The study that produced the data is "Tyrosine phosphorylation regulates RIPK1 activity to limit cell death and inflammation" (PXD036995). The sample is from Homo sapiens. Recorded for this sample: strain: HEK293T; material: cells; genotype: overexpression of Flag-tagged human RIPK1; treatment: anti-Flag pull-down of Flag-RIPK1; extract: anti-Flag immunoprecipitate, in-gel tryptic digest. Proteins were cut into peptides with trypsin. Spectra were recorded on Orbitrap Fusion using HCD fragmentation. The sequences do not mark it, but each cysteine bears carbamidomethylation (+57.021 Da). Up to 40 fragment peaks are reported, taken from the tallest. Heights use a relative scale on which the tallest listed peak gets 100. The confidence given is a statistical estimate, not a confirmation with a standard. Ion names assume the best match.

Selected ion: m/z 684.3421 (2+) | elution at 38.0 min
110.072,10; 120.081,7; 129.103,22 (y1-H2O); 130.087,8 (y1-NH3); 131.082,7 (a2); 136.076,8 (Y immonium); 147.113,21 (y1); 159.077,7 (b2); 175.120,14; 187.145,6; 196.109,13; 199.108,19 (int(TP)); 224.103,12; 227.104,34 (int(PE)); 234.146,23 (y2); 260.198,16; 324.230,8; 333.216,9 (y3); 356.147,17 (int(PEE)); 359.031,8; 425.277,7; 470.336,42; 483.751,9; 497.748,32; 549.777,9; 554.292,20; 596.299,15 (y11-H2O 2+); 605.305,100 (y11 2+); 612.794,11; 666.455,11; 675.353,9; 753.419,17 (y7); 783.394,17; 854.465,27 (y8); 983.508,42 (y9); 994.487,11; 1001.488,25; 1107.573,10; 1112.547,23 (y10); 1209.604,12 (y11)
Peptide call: GTPEETGSYLVSK - 0.99
Calculated monoisotopic mass: 1366.6616 Da | Precursor mass error: +5.9 ppm | Explained intensity: 58% | Cleavages seen: 8 of 12 | Residues whose order the peaks leave open: G1-T2, G7-L10